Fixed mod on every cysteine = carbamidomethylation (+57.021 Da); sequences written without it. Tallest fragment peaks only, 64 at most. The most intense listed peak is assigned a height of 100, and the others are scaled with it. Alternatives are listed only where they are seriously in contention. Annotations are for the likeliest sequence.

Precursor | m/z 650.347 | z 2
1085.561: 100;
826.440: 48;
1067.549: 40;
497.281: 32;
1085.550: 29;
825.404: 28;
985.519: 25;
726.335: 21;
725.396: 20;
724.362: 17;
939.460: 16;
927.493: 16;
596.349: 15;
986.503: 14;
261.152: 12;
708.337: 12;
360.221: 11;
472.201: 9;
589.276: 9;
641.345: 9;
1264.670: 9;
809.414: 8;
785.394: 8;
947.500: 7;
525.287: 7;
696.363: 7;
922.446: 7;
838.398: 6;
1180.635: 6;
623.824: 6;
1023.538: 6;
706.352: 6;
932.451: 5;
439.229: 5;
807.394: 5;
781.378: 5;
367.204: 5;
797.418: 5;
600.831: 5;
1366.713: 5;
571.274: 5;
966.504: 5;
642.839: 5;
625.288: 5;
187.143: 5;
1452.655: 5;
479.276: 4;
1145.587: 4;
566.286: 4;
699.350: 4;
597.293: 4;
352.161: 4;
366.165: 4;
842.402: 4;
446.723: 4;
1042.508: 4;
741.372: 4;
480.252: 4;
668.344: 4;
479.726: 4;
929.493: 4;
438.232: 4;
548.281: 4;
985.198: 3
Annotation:
- y2, 261.152
- y3, 360.221
- y4, 497.281
- y5, 596.349
- y6, 725.396
- y7, 826.440
- y8, 927.493
- y10, 1085.561
- y4-NH3, 480.252
- y7-NH3, 809.414
- y9-H2O, 966.504
- y10-H2O, 1067.549
- y11-H2O, 1180.635
- b8-H2O, 785.394
- b9-H2O, 922.446
- a2, 187.143
- p-H2O++, 641.345
Top candidate: TLTGTTEVHVNK, near certain
Formula: C55H94N16O20
Monoisotopic mass: 1298.6830 Da
Intensity explained: 49%
Cleavages seen: 8 of 11
Source protein: Collagen alpha-3(VI) chain (Col6a3, E9PWQ3)
Organism: Mus musculus
Observed mass: 1298.679 Da
Residues the ladder does not order: T1-L2, T3-G4, N11-K12

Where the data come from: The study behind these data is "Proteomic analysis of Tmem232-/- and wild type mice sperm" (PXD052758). The origin of the sample is Mus musculus. Experimental condition: material: sperm from caudal epididymis; time: 8 weeks old; multiplexed genotypes: Tmem232 knockout and wild type. For digestion, trypsin was used. The experiment used timsTOF Pro as its mass spectrometer. Where isotope peaks gave a fragment's charge, it was converted to its singly charged m/z.